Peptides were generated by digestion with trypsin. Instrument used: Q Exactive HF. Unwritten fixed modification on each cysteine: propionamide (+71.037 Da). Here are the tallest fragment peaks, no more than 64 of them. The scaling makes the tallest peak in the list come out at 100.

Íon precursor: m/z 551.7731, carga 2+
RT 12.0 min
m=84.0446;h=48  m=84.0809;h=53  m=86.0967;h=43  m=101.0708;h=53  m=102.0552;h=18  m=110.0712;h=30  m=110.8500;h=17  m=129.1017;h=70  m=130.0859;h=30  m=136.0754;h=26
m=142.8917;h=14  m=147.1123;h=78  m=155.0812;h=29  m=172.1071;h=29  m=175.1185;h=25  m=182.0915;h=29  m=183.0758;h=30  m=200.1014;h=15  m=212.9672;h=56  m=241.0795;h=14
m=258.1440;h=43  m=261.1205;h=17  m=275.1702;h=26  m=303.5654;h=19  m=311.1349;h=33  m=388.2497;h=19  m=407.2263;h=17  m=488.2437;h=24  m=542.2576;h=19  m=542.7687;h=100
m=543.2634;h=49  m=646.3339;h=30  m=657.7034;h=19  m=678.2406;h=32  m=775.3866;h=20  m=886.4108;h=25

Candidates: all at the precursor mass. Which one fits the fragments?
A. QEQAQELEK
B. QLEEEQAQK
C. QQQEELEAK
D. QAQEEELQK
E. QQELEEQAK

Answer: D

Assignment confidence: 99%
Ions assigned:
542.7687 → precursor-H2O++
147.1123 → y1
129.1017 → y1-H2O
101.0708 → a1
84.0809 → K-NH3 immonium
543.2634 → precursor-NH3++
84.0446 → E-H2O immonium
258.1440 → y2-NH3
86.0967 → L/I immonium
311.1349 → b3-NH3
183.0758 → b2-NH3
130.0859 → y1-NH3
646.3339 → y5
172.1071 → a2
182.0915 → b2-H2O
275.1702 → y2
886.4108 → y7-NH3
775.3866 → y6
388.2497 → y3
102.0552 → E immonium
200.1014 → b2